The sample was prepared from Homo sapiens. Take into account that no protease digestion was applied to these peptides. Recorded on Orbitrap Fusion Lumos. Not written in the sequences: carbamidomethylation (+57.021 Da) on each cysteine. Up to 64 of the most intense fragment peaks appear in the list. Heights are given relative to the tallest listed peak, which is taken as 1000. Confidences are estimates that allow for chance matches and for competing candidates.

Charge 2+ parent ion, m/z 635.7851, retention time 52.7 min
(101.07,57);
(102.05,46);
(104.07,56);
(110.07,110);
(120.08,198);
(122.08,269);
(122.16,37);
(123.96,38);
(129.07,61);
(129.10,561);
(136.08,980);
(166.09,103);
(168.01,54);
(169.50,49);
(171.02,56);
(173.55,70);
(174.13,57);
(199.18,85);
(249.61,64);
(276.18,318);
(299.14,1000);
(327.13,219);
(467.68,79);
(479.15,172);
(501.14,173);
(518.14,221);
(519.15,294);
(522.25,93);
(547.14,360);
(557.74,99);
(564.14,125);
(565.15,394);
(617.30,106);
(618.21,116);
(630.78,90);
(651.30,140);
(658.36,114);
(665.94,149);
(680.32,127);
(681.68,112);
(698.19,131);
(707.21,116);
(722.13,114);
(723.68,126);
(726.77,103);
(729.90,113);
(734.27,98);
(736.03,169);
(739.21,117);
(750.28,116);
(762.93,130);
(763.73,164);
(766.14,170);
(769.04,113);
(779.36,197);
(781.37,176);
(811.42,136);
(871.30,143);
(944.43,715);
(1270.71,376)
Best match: YYYTKEEQF (prob. 0.95)
Mods: none | Formula: C61H79N11O19 | Monoisotopic mass: 1269.5554 Da | Error: +0.2 ppm | Intensity explained: 34% | Backbone bonds with an ion: 4 of 8 | Protein: COP9 signalosome complex subunit 6 (COPS6, Q7L5N1) | Residues: 104-112 | Protein's organism: Homo sapiens | Measured neutral mass: 1269.556 Da | Order taken from the database: K5-Q8
Matched peaks: y1 166.09, y5 680.32, y6 781.37, y7 944.43, b2 327.13, a2 299.14, int YTKE 522.25, immonium Q 101.07, immonium E 102.05, immonium F 120.08, immonium Y 136.08